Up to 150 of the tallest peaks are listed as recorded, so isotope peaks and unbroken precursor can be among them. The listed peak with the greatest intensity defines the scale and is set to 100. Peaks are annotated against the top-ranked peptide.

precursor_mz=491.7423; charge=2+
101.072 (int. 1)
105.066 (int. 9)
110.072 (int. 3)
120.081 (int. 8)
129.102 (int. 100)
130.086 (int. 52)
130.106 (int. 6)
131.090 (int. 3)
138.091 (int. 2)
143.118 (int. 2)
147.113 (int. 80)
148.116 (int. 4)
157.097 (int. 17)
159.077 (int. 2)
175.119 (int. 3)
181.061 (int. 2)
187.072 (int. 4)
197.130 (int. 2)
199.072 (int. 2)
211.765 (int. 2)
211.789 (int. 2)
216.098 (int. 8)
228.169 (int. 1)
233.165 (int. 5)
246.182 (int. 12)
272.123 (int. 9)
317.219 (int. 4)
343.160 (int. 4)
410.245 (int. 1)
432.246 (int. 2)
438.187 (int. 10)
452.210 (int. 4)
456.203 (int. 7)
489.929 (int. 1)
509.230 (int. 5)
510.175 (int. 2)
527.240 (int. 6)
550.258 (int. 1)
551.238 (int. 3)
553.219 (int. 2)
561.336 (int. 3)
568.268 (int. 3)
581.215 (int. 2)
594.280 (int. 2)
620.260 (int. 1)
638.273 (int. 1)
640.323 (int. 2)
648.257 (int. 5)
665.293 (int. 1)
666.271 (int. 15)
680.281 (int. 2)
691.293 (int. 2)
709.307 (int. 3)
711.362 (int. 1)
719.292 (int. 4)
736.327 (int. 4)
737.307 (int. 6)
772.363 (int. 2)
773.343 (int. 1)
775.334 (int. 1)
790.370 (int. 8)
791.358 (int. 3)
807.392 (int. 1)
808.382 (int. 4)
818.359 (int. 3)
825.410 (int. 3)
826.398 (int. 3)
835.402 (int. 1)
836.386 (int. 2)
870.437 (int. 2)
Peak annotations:
y1: 147.11
y2: 246.18
y3: 317.22
y4: 456.20
y5: 527.24
y6: 640.32
y7: 711.36
y8: 826.40
b2: 157.10
b3: 272.12
b4: 343.16
b7: 666.27
b8: 737.31
b9: 836.39
y1-NH3: 130.09
y2-H2O: 228.17
y4-H2O: 438.19
y5-H2O: 509.23
y8-H2O: 808.38
b7-H2O: 648.26
b8-H2O: 719.29
b9-H2O: 818.36
a2: 129.10
a7: 638.27
a8: 709.31
internal-DA-CO: 159.08
internal-DA: 187.07
a2 isotope: 130.11
y1-NH3 isotope: 131.09
y1 isotope: 148.12
Candidate peptides:
1. GVDALADAVK with an aluminium ion in place of three protons (+23.958 Da) (unlocalised), probability 90%
Taxon: Bacillus subtilis

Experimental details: Sample organism: Bacillus subtilis subsp. subtilis str. 168. Conditions of this sample: strain: 168. The proteins underwent trypsin digestion. Mass spectrometer used: Q Exactive.